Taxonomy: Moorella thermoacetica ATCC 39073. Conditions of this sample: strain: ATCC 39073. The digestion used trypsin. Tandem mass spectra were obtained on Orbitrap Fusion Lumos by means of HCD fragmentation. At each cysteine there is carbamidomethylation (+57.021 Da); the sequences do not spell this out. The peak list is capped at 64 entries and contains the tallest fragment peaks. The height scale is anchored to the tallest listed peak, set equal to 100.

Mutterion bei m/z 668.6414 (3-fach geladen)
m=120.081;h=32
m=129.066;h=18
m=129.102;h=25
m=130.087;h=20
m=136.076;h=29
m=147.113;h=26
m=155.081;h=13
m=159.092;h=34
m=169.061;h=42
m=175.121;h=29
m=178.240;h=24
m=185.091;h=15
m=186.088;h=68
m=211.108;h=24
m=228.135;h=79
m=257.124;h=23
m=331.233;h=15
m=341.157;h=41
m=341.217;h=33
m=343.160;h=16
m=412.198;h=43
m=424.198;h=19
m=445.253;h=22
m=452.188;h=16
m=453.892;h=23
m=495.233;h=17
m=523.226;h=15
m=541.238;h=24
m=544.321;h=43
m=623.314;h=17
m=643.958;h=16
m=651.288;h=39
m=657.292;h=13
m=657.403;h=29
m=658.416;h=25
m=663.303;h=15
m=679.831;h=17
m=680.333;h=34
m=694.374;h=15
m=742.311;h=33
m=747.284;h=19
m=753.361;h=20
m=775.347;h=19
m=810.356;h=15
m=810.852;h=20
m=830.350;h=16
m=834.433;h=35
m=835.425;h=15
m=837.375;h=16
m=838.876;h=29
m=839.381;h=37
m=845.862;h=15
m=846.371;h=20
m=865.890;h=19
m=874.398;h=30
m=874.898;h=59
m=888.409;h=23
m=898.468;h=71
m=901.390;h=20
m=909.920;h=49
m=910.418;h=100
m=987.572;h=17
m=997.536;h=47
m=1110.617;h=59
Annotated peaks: -
Top hit: no reliable match